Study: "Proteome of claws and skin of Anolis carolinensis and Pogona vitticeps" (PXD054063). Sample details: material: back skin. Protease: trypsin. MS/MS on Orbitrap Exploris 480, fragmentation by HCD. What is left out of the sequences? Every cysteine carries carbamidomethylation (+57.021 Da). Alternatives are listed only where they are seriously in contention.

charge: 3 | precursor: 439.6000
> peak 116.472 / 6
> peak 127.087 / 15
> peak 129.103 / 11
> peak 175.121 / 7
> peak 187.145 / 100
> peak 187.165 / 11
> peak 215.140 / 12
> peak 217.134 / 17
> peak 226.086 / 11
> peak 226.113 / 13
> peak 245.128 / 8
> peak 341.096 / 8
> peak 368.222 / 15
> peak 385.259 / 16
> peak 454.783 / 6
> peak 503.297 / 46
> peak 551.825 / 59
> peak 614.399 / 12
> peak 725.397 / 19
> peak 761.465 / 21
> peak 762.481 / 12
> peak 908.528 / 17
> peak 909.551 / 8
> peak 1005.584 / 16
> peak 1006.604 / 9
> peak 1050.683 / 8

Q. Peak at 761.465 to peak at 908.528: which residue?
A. Delta = 147.063; match: phenylalanine (F) (residue mass 147.068).

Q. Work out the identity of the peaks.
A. 175.121 [y1 +R]; 385.259 [y3 +PL]; 614.399 [y5 +TK]; 761.465 [y6 +F]; 908.528 [y7 +F]; 1005.584 [y8 +P]; 503.297 [y8++]; 551.825 [y9++ +P]; 215.140 [b2 +TL]; 368.222 [y3-NH3]; 187.145 [a2]; 217.134 [internal-PF-CO]; 245.128 [internal-PF]

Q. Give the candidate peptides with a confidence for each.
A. TLPPFFTKPLR, probability 99%

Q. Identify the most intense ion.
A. Identity of m/z 187.145: a2 - the first 2 residues (TL), charge 1+, minus CO.